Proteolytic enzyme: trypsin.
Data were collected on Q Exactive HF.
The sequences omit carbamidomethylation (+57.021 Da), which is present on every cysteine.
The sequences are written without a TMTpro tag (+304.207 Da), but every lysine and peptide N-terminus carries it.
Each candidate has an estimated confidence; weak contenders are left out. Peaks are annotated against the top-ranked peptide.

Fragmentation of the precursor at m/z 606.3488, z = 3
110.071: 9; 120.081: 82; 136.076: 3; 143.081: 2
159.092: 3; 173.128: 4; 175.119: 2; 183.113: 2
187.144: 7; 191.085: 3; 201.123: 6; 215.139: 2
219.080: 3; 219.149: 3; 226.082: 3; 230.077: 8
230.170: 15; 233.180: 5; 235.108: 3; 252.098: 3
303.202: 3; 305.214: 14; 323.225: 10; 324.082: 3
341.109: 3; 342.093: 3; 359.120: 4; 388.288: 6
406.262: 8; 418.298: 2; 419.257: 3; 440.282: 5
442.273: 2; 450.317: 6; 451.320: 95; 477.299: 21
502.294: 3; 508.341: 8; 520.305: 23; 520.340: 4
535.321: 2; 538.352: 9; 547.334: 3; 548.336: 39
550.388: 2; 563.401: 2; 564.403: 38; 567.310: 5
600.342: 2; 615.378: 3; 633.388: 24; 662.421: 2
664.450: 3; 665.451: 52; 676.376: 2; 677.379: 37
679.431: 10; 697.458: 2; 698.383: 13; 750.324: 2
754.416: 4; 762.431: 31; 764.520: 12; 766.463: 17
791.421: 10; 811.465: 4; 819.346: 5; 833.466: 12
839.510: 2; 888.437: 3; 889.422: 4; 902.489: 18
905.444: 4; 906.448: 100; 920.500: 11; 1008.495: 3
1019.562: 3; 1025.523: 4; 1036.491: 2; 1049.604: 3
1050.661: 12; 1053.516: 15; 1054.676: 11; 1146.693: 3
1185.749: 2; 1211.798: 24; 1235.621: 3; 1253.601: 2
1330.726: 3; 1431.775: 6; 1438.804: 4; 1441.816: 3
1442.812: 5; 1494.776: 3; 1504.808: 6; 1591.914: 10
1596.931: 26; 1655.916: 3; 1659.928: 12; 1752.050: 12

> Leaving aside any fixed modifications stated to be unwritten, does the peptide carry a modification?
None to report.

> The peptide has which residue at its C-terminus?
The residue is lysine (K).

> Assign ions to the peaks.
y1+ +K at 451.320 | y2+ +L at 564.403 | y3+ +T at 665.451 | y4+ +V at 764.520 | b1+ +T at 406.262 | b2+ +A at 477.299 | b3+ +A at 548.336 | b4+ +E at 677.379 | b5+ +N at 791.421 | b6+ +D at 906.448 | b7+ +F at 1053.516 | b6-H2O+ at 888.437 | b6-NH3+ at 889.422 | b7-NH3+ at 1036.491 | b9-H2O+ at 1235.621 | a3+ at 520.340 | a7+ at 1025.523 | prec-H2O+++ at 600.342 | AA internal at 143.081 | VT-CO internal at 173.128 | VT-H2O internal at 183.113 | TL-CO internal at 187.144 | VT internal at 201.123 | TL internal at 215.139 | ND internal at 230.077 | END-H2O internal at 341.109 | END internal at 359.120 | imm(F) at 120.081 | intact tag at 305.214

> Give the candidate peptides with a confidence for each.
* TAAENDFVTLK, probability 0.99